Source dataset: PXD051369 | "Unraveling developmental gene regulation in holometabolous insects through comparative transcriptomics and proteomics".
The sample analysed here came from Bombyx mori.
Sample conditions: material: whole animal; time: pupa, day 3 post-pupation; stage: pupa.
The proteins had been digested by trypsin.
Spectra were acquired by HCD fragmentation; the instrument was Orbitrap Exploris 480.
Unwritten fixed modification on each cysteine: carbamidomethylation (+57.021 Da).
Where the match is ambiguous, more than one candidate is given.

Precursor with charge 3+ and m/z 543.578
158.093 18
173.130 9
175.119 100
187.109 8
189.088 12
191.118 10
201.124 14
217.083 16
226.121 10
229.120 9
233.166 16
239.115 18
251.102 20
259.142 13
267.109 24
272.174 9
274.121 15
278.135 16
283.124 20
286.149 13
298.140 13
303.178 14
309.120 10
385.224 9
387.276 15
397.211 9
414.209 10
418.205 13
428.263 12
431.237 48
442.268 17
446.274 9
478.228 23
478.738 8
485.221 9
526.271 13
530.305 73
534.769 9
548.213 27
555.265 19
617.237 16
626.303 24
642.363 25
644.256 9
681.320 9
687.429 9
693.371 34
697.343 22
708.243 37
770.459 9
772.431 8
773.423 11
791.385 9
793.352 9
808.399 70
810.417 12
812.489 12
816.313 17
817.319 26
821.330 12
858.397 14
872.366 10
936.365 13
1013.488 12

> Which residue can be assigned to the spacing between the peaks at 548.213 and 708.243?
The step is 160.030; cysteine (C) with carbamidomethylation has residue mass 160.031 and matches it.

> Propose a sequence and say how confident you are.
DRM[Oxidation]ECLN[Deamidated]YVQQR
Match probability: 99%

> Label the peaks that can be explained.
158.093	y1-17
175.119	y1
201.124	int(LN[Deamidated]-28)
229.120	int(LN[Deamidated])
274.121	int(CL)
286.149	y2-17
303.178	y2
414.209	y3-17
431.237	y3
530.305	y4
548.213	b4
693.371	y5
708.243	b5
808.399	y6
821.330	b6
936.365	b7

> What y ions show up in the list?
y1, y2, y3, y4, y5 and y6.

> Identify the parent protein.
Transferrin (692564, O97158), residues 56 to 67.

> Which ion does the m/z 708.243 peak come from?
m/z 708.243, ion b5, the first 5 residues (DRMEC), charge 1+.